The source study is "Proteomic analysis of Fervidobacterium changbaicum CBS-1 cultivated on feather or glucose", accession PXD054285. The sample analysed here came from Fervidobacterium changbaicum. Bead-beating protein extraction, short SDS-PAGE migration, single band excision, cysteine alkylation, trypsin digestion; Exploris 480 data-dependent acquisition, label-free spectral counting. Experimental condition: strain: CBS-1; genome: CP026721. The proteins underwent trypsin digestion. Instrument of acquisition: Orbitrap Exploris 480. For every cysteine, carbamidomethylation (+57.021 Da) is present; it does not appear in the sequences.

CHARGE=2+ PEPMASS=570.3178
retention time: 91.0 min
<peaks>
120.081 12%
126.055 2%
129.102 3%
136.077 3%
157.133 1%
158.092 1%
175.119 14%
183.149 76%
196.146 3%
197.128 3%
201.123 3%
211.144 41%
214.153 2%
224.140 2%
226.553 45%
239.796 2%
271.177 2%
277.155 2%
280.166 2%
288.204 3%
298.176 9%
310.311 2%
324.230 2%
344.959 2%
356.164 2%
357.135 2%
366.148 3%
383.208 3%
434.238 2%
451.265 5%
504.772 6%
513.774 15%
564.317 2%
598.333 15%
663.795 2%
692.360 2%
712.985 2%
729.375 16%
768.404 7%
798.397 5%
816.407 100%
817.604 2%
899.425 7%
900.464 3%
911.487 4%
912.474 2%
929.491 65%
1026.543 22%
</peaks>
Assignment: LPLSMFYLR [99%]
Elemental formula: C55H86N12O12S | Calculated monoisotopic mass: 1138.6209 Da | Error: +0.1 ppm | Explained intensity: 81% | Cleavages seen: 8 of 8 | Taxon: Fervidobacterium changbaicum | Precursor neutral mass: 1138.621 Da
Peak assignments: {"816.407": "y6", "183.149": "a2", "929.491": "y7", "211.144": "b2", "1026.543": "y8", "729.375": "y5", "513.774": "y8^2+", "598.333": "y4", "175.119": "y1", "120.081": "imm(F)", "298.176": "PLS internal", "504.772": "y8-18^2+", "451.265": "y3", "798.397": "y6-18", "911.487": "y7-18", "201.123": "LS internal", "288.204": "y2", "366.148": "SMF internal", "136.077": "imm(Y)", "280.166": "PLS-18 internal", "434.238": "y3-17", "271.177": "y2-17", "324.230": "b3", "277.155": "YL internal", "158.092": "y1-17"}